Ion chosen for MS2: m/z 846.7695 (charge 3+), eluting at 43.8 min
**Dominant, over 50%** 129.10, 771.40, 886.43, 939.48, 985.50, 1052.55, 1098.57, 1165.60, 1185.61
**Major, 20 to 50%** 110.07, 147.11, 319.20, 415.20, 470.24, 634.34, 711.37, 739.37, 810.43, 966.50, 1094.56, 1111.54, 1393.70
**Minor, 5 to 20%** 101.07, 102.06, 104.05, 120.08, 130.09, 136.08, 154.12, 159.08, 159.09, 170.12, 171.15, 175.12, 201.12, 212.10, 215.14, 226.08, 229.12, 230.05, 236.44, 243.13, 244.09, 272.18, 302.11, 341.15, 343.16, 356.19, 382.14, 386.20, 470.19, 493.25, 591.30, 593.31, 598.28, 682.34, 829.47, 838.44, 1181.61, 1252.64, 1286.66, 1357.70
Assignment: KPNEELVELEATSIVDHSLDTAK
How sure: secure, 99%
PTMs: none; Molecular formula: C109H180N28O41; Precursor mass error: +0.2 ppm; Backbone bonds with an ion: 15 of 22; Species: Mus musculus
Peak assignments:
102.06	Imm-E
110.07	Imm-H
129.10	y1-H2O
130.09	y1-NH3
147.11	y1
201.12	y2-NH3
212.10	int(PN)
215.14	int(EL-CO)
226.08	int(NE-H2O)
229.12	int(VE)
243.13	int(EL)
244.09	int(NE)
319.20	y3
341.15	int(PNE)
386.20	y7 2+
470.19	int(PNEE)
470.24	b8 2+
493.25	y9 2+
591.30	b10 2+
593.31	y11 2+
598.28	b5
634.34	y6
682.34	int(PNEELV)
711.37	b6
771.40	y7
810.43	b7
886.43	y8
939.48	b8
985.50	y9
1052.55	b9
1098.57	y10
1181.61	b10
1185.61	y11
1252.64	b11
1286.66	y12
1357.70	y13

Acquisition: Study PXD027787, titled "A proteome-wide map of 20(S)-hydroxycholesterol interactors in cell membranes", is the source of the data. The analysed material came from Mus musculus. The sample: strain: NIH3T3; material: cell lysate; extract: biotinylated 20(S)-hydroxycholesterol probe pulldown. Peptides were generated by digestion with trypsin. Spectra were acquired by HCD fragmentation.